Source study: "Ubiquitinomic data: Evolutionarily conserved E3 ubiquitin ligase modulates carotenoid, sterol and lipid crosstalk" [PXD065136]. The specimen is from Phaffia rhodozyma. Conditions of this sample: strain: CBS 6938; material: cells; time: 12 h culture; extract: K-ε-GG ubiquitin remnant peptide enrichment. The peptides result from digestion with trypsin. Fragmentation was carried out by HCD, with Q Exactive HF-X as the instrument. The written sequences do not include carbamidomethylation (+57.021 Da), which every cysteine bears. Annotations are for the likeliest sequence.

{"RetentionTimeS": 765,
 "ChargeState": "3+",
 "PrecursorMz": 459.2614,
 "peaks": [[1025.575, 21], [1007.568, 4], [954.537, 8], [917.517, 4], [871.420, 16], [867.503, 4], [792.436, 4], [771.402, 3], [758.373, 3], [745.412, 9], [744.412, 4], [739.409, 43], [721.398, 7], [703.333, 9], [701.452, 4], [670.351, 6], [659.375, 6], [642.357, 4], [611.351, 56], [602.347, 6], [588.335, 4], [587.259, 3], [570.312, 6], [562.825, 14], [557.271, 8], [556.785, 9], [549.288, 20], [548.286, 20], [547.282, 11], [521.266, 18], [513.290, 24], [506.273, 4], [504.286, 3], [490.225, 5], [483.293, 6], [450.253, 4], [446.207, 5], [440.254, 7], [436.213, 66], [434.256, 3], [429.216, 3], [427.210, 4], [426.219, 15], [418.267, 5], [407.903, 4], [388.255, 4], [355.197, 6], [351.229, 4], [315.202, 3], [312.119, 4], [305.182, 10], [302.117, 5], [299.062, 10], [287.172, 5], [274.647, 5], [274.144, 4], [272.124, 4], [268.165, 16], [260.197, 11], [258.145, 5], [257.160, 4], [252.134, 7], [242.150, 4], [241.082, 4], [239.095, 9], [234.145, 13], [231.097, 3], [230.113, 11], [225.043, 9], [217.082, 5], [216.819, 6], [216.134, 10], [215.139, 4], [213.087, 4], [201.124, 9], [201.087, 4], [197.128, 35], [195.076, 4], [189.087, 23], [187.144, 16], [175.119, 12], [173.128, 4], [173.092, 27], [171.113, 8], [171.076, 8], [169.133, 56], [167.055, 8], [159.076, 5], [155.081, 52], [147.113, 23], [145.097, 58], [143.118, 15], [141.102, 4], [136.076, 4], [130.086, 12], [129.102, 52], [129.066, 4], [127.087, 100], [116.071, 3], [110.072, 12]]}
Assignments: 110.072 [Imm-H], 127.087 [a2], 129.102 [y1-H2O], 130.086 [y1-NH3], 147.113 [y1], 155.081 [b2], 201.124 [y4-NH3++], 216.134 [y2-H2O], 234.145 [y2], 252.134 [b3], 258.145 [internal VAS], 268.165 [internal PVA], 287.172 [y3-H2O], 305.182 [y3], 355.197 [internal PVAS], 407.903 [y12+++], 418.267 [y4], 434.256 [y8++], 440.254 [y13+++], 483.293 [internal PVASK], 504.286 [y10-H2O++], 506.273 [internal PSHLA], 513.290 [y10++], 562.825 [y11++], 602.347 [y12-H2O++], 611.351 [y12++], 642.357 [y6], 721.398 [y7-H2O], 739.409 [y7], 867.503 [y8], 954.537 [y9], 1007.568 [y10-H2O], 1025.575 [y10]
Ranking:
* GPPVASKPSHLASK - very high, 99%
PTMs: none | Monoisotopic mass: 1374.7619 Da | Mass error: +0.3 ppm | Matched intensity: 45% | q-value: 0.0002 | Order taken from the database: S9-H10